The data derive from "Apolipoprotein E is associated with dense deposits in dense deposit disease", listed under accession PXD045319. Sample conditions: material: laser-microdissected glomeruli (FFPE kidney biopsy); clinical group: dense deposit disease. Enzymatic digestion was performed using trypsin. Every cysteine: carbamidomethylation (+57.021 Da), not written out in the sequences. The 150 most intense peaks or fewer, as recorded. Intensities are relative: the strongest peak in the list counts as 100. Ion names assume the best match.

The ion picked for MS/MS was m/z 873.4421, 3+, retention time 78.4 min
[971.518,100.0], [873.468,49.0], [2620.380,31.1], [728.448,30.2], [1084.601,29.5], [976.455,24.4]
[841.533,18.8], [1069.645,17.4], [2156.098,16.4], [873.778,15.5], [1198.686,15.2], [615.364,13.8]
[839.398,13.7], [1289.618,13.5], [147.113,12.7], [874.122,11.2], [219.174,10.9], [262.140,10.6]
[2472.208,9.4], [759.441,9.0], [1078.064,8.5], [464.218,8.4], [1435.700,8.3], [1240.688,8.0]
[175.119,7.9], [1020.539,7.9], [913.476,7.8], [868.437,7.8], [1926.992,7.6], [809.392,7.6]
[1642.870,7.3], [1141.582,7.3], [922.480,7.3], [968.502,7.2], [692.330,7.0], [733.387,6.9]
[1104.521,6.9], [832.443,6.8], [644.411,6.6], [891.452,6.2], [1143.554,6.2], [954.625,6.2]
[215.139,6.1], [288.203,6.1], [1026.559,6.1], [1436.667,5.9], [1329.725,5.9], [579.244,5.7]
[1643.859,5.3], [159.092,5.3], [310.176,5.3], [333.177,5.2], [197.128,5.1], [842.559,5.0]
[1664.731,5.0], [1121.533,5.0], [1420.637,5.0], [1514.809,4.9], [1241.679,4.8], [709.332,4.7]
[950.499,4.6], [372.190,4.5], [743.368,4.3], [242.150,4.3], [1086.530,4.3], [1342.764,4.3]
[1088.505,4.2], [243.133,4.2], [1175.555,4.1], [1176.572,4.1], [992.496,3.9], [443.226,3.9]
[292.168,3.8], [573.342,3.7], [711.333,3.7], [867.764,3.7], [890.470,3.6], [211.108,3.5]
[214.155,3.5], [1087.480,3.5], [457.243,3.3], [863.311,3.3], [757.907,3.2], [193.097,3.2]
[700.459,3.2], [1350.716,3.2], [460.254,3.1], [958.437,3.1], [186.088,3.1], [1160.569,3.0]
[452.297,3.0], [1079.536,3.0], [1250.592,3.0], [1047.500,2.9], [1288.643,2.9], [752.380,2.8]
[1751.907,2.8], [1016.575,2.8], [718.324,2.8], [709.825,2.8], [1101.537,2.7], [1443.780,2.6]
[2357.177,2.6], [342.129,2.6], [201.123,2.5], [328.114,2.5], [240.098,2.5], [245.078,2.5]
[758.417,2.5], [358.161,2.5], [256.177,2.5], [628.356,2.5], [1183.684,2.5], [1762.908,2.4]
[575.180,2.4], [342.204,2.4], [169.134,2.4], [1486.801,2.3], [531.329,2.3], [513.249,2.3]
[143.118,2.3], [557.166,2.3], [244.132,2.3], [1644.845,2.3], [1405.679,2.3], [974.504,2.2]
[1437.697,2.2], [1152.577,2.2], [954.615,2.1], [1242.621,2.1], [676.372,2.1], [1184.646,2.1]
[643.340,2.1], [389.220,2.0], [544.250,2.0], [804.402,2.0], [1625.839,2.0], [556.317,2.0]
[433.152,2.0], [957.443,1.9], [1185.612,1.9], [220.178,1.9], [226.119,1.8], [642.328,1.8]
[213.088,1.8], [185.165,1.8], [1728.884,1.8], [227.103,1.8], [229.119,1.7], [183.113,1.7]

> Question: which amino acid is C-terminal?
Residue: lysine (K).

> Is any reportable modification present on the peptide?
Modifications to report: none.

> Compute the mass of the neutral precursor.
The calculation (m/z − 1.00728) × 3 returns 2617.304 Da.

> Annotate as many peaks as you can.
y(1) = 147.113, y(2) = 262.140, y(3) = 333.177, y(4) = 464.218, y(5) = 579.244, y(6) = 692.330, y(7) = 839.398, y(8) = 976.455, y(9) = 1104.521, y(10) = 1175.555, y(12) = 1420.637, b(2) = 256.177, b(4) = 452.297, b(5) = 615.364, b(6) = 728.448, b(7) = 841.533, b(8) = 954.625, b(9) = 1069.645, b(10) = 1198.686, b(11) = 1329.725, b(12) = 1443.780, b(13) = 1514.809, b(13)²⁺ = 757.907, b(14) = 1642.870, b(15)²⁺ = 890.470, b(16) = 1926.992, b(17)²⁺ = 1020.539, b(18)²⁺ = 1078.064, b(20) = 2357.177, b(21) = 2472.208, y(2)-H2O = 244.132, y(8)-H2O = 958.437, y(9)-NH3 = 1087.480, y(9)-NH3²⁺ = 544.250, b(14)-NH3 = 1625.839, b(15)-NH3 = 1762.908, p-NH3³⁺ = 867.764, internal LLD = 342.204, internal LDE = 358.161, internal HFLD = 513.249

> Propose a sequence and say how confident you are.
RVPVYILLDEMNAQHFLDMADK [almost certain, 99%]

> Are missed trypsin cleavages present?
Yes, 1: after R1.

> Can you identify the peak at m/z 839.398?
Peak at m/z 839.398, assigned y(7): the last 7 residues (FLDMADK), charge 1+.

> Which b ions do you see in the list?
b2, b4, b5, b6, b7, b8, b9, b10, b11, b12, b13, b14, b15, b16, b17, b18, b20 and b21.